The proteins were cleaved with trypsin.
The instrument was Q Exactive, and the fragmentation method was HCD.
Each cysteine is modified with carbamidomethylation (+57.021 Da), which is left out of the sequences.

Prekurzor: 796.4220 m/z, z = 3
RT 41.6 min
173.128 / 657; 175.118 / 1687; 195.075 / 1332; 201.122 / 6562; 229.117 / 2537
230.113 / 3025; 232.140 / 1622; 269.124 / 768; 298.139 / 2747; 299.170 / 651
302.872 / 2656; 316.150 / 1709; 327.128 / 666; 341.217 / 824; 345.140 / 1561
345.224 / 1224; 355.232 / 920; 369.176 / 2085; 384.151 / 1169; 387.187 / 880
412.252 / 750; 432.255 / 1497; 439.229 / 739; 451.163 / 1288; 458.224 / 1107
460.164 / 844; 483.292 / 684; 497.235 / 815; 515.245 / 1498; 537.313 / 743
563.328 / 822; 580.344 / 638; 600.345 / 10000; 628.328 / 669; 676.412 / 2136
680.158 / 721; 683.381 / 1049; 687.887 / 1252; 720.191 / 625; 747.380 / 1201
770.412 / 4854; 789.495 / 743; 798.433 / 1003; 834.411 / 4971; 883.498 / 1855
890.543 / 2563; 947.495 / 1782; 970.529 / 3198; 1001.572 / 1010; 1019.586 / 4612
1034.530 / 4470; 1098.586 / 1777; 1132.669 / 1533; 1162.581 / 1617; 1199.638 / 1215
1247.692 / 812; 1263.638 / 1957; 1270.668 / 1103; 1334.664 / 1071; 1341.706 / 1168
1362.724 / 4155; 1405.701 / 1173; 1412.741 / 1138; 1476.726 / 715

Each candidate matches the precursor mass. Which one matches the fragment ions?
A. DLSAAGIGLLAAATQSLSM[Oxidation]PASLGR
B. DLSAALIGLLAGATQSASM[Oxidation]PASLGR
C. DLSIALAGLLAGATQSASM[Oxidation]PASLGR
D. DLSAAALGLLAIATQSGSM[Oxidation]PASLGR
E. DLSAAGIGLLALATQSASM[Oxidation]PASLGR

A, i.e. DLSAAGIGLLAAATQSLSM[Oxidation]PASLGR. Matching the b and y ions to the spectrum gives 20 for A, 11 for B, 9 for C, 11 for D and 16 for E.

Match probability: 99%
Explained peaks:
* 175.118 = y1
* 201.122 = a2
* 229.117 = b2
* 230.113 = int. TQ
* 232.140 = y2
* 298.139 = b3-18
* 299.170 = int. AGIG
* 316.150 = b3
* 341.217 = int. GIGL
* 345.224 = y3
* 355.232 = int. GLLA
* 369.176 = b4-18
* 387.187 = b4
* 432.255 = y4
* 458.224 = b5
* 497.235 = b6-18
* 515.245 = b6
* 600.345 = y6
* 628.328 = b7
* 683.381 = y7-64
* 747.380 = y7
* 770.412 = y8-64
* 798.433 = b9
* 834.411 = y8
* 883.498 = y9-64
* 947.495 = y9
* 970.529 = y10-64
* 1034.530 = y10
* 1098.586 = y11-64
* 1162.581 = y11
* 1199.638 = y12-64
* 1263.638 = y12
* 1270.668 = y13-64
* 1334.664 = y13
* 1341.706 = y14-64
* 1405.701 = y14
* 1412.741 = y15-64